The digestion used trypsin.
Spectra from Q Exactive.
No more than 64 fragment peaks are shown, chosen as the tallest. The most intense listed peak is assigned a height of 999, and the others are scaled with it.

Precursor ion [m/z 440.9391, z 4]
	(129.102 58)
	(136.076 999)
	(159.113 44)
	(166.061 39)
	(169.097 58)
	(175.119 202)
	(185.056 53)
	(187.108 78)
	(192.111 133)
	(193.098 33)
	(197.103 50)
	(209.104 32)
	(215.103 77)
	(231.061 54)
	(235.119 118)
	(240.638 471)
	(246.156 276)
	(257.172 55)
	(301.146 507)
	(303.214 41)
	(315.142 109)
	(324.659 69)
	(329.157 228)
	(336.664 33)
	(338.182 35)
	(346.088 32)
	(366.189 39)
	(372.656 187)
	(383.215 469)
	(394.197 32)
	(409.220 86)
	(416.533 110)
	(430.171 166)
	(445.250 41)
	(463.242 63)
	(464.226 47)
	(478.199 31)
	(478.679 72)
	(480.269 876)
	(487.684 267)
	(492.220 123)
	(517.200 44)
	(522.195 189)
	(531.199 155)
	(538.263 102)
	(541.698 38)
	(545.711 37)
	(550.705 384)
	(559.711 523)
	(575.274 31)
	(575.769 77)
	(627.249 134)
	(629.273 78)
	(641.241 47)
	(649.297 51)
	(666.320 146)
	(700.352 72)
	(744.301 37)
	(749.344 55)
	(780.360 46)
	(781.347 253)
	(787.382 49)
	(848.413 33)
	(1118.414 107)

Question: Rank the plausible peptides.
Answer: {"GRDYHDDDSGYPHAR": "firm"}

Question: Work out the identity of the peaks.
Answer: 136.076: imm(Y) | 175.119: y1 | 192.111: y3^2 | 197.103: b2-17 | 209.104: int(HA) | 231.061: int(DD) | 235.119: int(PH) | 240.638: y4^2 | 246.156: y2 | 315.142: b5^2 | 329.157: b3 | 346.088: int(DDD) | 366.189: y3-17 | 372.656: b6^2 | 383.215: y3 | 394.197: y7^2 | 430.171: b7^2 | 463.242: y4-17 | 464.226: a4 | 478.199: y12^3 | 478.679: b8-18^2 | 480.269: y4 | 487.684: b8^2 | 492.220: b4 | 522.195: b9-18^2 | 531.199: b9^2 | 550.705: b10-18^2 | 559.711: b10^2 | 629.273: b5 | 641.241: b11^2 | 700.352: y6 | 744.301: b6 | 787.382: y7 | 1118.414: b10

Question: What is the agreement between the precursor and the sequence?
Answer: The error is -1.5 ppm, given a calculated m/z of 440.9397.

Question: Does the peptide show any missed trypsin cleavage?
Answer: After R2; 1 in total.

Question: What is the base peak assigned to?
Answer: At m/z 136.076 the ion is imm(Y), which denotes the immonium ion of tyrosine.

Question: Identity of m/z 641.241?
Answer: The peak at m/z 641.241 is assigned to b11^2, which represents the first 11 residues (GRDYHDDDSGY), charge 2+.